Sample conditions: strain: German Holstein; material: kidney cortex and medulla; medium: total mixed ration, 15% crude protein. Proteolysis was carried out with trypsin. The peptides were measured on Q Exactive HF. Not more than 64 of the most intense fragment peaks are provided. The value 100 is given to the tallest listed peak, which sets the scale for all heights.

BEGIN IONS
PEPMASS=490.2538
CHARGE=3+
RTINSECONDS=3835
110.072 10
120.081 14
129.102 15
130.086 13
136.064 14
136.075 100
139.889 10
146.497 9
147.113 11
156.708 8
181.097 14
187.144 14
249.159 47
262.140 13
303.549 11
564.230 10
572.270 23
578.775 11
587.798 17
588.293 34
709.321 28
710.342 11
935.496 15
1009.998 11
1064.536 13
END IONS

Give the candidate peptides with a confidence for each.
- LYQEIIHYFDK [0.99]

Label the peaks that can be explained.
147.113 is y1, 262.140 is y2, 572.270 is y4, 709.321 is y5, 935.496 is y7, 1064.536 is y8, 129.102 is y1-H2O, 130.086 is y1-NH3, 587.798 is y9-H2O²⁺, 588.293 is y9-NH3²⁺, 249.159 is a2, 110.072 is immonium H, 120.081 is immonium F, 136.075 is immonium Y

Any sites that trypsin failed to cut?
No site was missed.

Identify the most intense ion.
Peak m/z 136.075 -> immonium Y: the immonium ion of tyrosine.

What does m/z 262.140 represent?
The peak at m/z 262.140 is the ion y2, which here means the last 2 residues (DK), charge 1+.

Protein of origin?
Dedicator of cytokinesis 1 (DOCK1, F1MIX6), residues 1297 to 1307.